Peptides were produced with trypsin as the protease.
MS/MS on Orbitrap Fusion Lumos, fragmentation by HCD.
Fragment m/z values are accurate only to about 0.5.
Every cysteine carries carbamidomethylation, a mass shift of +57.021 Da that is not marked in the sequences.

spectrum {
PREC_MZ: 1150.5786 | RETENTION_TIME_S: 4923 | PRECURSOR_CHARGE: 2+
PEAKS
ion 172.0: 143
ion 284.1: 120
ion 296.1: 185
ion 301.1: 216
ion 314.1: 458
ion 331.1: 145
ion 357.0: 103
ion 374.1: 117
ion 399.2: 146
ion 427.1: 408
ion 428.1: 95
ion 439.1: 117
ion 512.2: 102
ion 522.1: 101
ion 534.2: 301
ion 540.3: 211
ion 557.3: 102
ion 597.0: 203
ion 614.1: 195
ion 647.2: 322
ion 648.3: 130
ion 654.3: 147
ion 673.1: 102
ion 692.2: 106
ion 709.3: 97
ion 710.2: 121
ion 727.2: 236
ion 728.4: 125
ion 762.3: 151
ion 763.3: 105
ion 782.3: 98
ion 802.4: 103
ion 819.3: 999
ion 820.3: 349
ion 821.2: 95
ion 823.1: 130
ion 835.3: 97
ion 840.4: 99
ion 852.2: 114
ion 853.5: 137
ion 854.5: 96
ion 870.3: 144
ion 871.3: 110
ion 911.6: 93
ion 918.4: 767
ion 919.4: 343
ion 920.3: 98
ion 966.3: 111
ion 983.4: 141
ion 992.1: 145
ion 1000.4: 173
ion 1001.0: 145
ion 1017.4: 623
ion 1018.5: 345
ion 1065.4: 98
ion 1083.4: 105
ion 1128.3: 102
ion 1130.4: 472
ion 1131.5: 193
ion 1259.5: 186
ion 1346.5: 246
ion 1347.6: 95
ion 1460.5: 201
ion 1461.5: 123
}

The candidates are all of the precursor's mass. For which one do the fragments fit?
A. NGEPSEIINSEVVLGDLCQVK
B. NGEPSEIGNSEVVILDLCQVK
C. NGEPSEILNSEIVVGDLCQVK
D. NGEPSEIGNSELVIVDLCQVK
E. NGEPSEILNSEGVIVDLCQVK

C (NGEPSEILNSEIVVGDLCQVK). Matches among the b and y ions: 16 for A, 10 for B, 18 for C, 10 for D and 15 for E.

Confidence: 0.99
Explained peaks: b2 = 172.0, b3-17 = 284.1, b3 = 301.1, y3 = 374.1, y4 = 534.2, b6-17 = 597.0, b6 = 614.1, y5 = 647.2, y5 13C = 648.3, b7-18 = 709.3, b7-17 = 710.2, b7 = 727.2, b7 13C = 728.4, y6 = 762.3, y7 = 819.3, y7 13C = 820.3, b8 = 840.4, y8 = 918.4, y8 13C = 919.4, y9-17 or y18^2 = 1000.4, y9 = 1017.4, y9 13C = 1018.5, y10 = 1130.4, y10 13C = 1131.5, y11 = 1259.5, y12 = 1346.5, y12 13C = 1347.6, y13 = 1460.5, y13 13C = 1461.5